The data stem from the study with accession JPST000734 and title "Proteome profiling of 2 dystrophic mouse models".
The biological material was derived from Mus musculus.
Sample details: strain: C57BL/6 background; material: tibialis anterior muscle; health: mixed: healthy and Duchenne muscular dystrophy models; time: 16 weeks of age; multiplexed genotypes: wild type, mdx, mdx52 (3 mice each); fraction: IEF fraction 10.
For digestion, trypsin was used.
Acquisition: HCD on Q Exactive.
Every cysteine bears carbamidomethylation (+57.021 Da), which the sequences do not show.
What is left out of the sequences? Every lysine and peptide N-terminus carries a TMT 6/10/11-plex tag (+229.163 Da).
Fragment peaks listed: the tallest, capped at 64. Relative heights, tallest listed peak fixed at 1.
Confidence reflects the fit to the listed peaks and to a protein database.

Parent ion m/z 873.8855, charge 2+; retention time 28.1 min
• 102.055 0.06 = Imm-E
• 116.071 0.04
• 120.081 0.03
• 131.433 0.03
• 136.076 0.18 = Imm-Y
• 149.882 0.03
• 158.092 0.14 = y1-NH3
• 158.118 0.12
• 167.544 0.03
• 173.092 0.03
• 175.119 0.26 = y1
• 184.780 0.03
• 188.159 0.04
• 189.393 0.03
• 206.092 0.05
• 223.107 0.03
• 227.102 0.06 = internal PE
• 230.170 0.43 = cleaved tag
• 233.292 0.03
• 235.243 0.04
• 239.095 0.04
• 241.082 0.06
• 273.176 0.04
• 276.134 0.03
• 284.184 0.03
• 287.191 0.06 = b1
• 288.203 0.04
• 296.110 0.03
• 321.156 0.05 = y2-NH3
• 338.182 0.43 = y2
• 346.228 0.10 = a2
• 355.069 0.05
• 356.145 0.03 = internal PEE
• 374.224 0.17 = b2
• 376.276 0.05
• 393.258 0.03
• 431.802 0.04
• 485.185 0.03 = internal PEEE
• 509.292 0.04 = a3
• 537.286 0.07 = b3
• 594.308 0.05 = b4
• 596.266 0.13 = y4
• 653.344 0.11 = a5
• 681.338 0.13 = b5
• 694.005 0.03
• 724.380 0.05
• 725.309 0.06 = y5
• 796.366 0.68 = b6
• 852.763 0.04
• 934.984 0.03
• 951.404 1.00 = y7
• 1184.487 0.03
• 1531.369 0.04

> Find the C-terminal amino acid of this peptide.
Arginine, written R.

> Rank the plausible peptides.
GSYGSDPEEEEYR
Confidence in the match: 99%

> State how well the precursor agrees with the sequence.
The theoretical value, m/z 873.8864, yields a relative error of -1.1 ppm.

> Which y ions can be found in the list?
y1, y2, y4, y5 and y7.

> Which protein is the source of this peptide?
Tight junction protein 2 (Tjp2, Q9Z0U1), residues 1132 to 1144.

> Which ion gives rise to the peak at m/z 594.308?
m/z 594.308, ion b4, the first 4 residues (GSYG), charge 1+.